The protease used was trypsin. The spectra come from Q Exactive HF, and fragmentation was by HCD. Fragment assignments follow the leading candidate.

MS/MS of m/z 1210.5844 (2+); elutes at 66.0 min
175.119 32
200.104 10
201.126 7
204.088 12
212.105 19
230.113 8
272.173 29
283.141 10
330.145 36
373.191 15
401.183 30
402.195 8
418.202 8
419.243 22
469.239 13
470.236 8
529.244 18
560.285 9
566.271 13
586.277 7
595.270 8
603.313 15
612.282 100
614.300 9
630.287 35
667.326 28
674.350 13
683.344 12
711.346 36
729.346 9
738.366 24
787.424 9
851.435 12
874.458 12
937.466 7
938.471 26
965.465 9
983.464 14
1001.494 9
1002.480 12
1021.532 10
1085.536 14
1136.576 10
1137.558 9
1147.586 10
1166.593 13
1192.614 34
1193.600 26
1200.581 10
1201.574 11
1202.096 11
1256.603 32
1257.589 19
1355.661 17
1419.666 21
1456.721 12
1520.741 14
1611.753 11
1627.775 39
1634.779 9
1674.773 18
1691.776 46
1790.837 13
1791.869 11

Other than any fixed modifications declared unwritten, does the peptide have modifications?
Yes. To report: cyclisation to pyroglutamate on the N-terminus and oxidation on M19.

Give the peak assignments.
175.119 = y1+, 272.173 = y2+, 419.243 = y3+, 566.271 = y4+, 667.326 = y5+, 738.366 = y6+, 851.435 = y7+, 938.471 = y8+, 1085.536 = y9+, 1256.603 = y11+, 1419.666 = y12+, 1520.741 = y13+, 1634.779 = y14+, 1691.776 = y15+, 1790.837 = y16+, 330.145 = b3+, 401.183 = b4+, 529.244 = b5+, 630.287 = b6+, 729.346 = b7+, 1192.614 = y11-CH4SO+, 1456.721 = y13-CH4SO+, 1627.775 = y15-CH4SO+, 1674.773 = y15-NH3+, 937.466 = y17-H2O++, 1001.494 = y18-H2O++, 612.282 = b6-H2O+, 711.346 = b7-H2O+, 983.464 = b10-H2O+, 1201.574 = precursor-H2O++, 200.104 = int. AQ, 230.113 = int. QT

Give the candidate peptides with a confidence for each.
[Gln->pyro-Glu]-QFAAQTVGNTYGNFSLATM[Oxidation]FPR
Assignment confidence: 99%

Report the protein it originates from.
UBX domain-containing protein 4 (UBXN4, Q92575), residues 347 to 368.

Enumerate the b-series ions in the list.
b3, b4, b5, b6 and b7.